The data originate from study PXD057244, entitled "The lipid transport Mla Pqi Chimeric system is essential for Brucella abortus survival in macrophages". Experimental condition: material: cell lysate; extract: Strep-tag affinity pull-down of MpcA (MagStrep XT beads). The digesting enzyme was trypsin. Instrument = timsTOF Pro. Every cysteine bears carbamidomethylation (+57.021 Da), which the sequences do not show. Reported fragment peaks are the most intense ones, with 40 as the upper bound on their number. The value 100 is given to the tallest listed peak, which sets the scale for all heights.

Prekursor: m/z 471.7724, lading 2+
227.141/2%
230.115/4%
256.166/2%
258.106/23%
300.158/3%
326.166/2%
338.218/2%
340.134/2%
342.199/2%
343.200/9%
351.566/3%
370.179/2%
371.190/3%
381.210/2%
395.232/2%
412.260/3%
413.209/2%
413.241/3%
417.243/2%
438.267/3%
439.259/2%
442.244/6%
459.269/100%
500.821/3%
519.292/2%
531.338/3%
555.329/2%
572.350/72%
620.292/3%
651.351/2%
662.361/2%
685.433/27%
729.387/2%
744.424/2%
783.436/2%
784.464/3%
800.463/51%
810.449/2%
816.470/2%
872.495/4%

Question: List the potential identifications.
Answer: AADLLGLNR (confidence 0.98)

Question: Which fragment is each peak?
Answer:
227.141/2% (unknown)
230.115/4% (a3)
256.166/2% (unknown)
258.106/23% (b3)
300.158/3% (unknown)
326.166/2% (unknown)
338.218/2% (unknown)
340.134/2% (unknown)
342.199/2% (DLL internal)
343.200/9% (unknown)
351.566/3% (unknown)
370.179/2% (unknown)
371.190/3% (b4)
381.210/2% (unknown)
395.232/2% (unknown)
412.260/3% (unknown)
413.209/2% (unknown)
413.241/3% (ADLL internal)
417.243/2% (unknown)
438.267/3% (unknown)
439.259/2% (unknown)
442.244/6% (y4-NH3)
459.269/100% (y4)
500.821/3% (unknown)
519.292/2% (unknown)
531.338/3% (unknown)
555.329/2% (y5-NH3)
572.350/72% (y5)
620.292/3% (unknown)
651.351/2% (unknown)
662.361/2% (unknown)
685.433/27% (y6)
729.387/2% (unknown)
744.424/2% (unknown)
783.436/2% (y7-NH3)
784.464/3% (unknown)
800.463/51% (y7)
810.449/2% (unknown)
816.470/2% (unknown)
872.495/4% (unknown)

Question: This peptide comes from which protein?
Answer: DNA-binding transcriptional regulator NtrC (ntrC, Q57D21), residues 461 to 469.